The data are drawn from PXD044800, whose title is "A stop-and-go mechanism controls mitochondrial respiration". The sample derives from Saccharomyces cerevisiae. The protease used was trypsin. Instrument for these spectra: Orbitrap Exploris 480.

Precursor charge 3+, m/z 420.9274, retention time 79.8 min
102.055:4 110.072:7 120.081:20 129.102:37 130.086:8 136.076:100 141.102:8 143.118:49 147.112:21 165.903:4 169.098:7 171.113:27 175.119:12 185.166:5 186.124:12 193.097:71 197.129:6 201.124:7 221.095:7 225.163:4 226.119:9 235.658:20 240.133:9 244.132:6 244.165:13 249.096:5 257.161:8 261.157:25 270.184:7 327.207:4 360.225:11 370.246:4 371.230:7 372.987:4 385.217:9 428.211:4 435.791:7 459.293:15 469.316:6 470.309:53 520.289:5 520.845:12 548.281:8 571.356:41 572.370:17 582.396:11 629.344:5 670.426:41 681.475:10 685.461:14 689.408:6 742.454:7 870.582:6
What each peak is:
m/z 147.112: y1 +K
m/z 261.157: y2 +N
m/z 360.225: y3 +V
m/z 459.293: y4 +V
m/z 572.370: y5 +I
m/z 685.461: y6 +L
m/z 870.582: y7 +K[Carbamidomethyl]
m/z 435.791: y7^2+
m/z 520.845: y9^2+ +VA
m/z 221.095: b2 +GY
m/z 689.408: b6
m/z 129.102: y1-18
m/z 130.086: y1-17
m/z 244.132: y2-17
m/z 193.097: a2
m/z 370.246: int AK[Carbamidomethyl]L
m/z 469.316: int VAK[Carbamidomethyl]L
m/z 136.076: immonium Y
Proposed peptide: GYVAK[Carbamidomethyl]LIVVNK
Estimated confidence: good
PTMs: carbamidomethylation on K5 | Formula: C59H101N15O15 | Theoretical neutral mass: 1259.7602 Da | Bond coverage: 8 of 10 | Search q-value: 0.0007 | Protein: Mitochondrial inner membrane m-AAA protease component YTA12 (YTA12, P40341) | Protein positions: 219-229